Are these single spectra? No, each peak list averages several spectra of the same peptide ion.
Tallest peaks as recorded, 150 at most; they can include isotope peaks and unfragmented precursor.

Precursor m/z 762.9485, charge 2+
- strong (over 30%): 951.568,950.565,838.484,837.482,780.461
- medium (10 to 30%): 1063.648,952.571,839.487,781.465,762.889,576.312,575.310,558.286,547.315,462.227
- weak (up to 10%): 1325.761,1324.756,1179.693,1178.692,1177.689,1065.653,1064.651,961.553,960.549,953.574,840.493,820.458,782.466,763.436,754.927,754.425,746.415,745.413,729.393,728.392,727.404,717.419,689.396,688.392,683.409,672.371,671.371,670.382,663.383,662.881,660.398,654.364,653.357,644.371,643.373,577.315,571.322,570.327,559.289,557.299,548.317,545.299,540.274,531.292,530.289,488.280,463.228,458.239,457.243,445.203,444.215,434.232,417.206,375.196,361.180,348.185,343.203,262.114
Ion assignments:
| m/z | ion |
|---|---|
| 343.203 | y3 +PAR |
| 457.243 | y4 +N |
| 570.327 | y5 +L |
| 683.409 | y6 +L |
| 780.461 | y7 +P |
| 837.482 | y8 +G |
| 950.565 | y9 +L |
| 1063.648 | y10 +I |
| 1177.689 | y11 +N |
| 1324.756 | y12 +F |
| 662.881 | y12++ |
| 348.185 | b3 +TVF |
| 462.227 | b4 +N |
| 575.310 | b5 +I |
| 688.392 | b6 +L |
| 745.413 | b7 +G |
| 820.458 | y8-NH3 |
| 444.215 | b4-H2O |
| 445.203 | b4-NH3 |
| 557.299 | b5-H2O |
| 558.286 | b5-NH3 |
| 670.382 | b6-H2O |
| 671.371 | b6-NH3 |
| 727.404 | b7-H2O |
| 728.392 | b7-NH3 |
| 434.232 | a4 |
| 547.315 | a5 |
| 660.398 | a6 |
| 717.419 | a7 |
| 754.425 | precursor-NH3++ |
| 262.114 | internal FN |
| 361.180 | internal VFN |
| 375.196 | internal FNI |
| 488.280 | internal FNIL |
| 458.239 | y4 iso1 |
| 463.228 | b4 iso1 |
| 548.317 | a5 iso1 |
| 559.289 | b5-NH3 iso1 |
| 571.322 | y5 iso1 |
| 576.312 | b5 iso1 |
| 577.315 | b5 iso2 |
| 663.383 | y12++ iso1 |
| 672.371 | b6-NH3 iso1 |
| 689.396 | b6 iso1 |
| 729.393 | b7-NH3 iso1 |
| 746.415 | b7 iso1 |
| 754.927 | precursor-NH3++ iso1 |
| 781.465 | y7 iso1 |
| 782.466 | y7 iso2 |
| 838.484 | y8 iso1 |
| 839.487 | y8 iso2 |
| 840.493 | y8 iso3 |
| 951.568 | y9 iso1 |
| 952.571 | y9 iso2 |
| 953.574 | y9 iso3 |
| 1064.651 | y10 iso1 |
| 1065.653 | y10 iso2 |
| 1178.692 | y11 iso1 |
| 1179.693 | y11 iso2 |
| 1325.761 | y12 iso1 |
Best hit: TVFNILGPLLNPAR
Match confidence: 99%
Elemental formula: C71H117N19O18
Monoisotopic mass: 1523.8824 Da
Share of listed intensity explained: 92%

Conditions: The sample analysed here came from Zea mays. The experiment used CID for fragmentation.